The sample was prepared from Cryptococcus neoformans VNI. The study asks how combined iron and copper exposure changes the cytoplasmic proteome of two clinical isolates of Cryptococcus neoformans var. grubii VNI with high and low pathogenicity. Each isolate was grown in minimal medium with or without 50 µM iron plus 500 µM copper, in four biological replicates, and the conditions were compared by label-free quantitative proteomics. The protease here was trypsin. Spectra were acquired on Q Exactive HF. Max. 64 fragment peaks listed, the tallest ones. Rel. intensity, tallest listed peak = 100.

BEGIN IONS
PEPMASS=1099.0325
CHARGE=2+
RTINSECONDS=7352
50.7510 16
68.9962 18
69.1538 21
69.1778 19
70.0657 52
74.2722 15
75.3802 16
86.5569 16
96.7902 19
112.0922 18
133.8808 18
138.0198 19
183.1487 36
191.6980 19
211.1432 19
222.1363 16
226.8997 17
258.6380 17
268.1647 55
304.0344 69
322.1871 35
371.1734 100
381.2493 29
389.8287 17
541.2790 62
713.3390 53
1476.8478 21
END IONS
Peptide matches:
1) VAPIC[+57.0215]PNIGFVYSGMGPDFR 60%
2) none of these 40%
Neutral mass: 2196.050 Da
Interpreted peaks: 70.0657 = imm P; 268.1647 = b3+; 322.1871 = y2+; 371.1734 = int(PIC[+57.0215]); 381.2493 = b4+; 541.2790 = b5+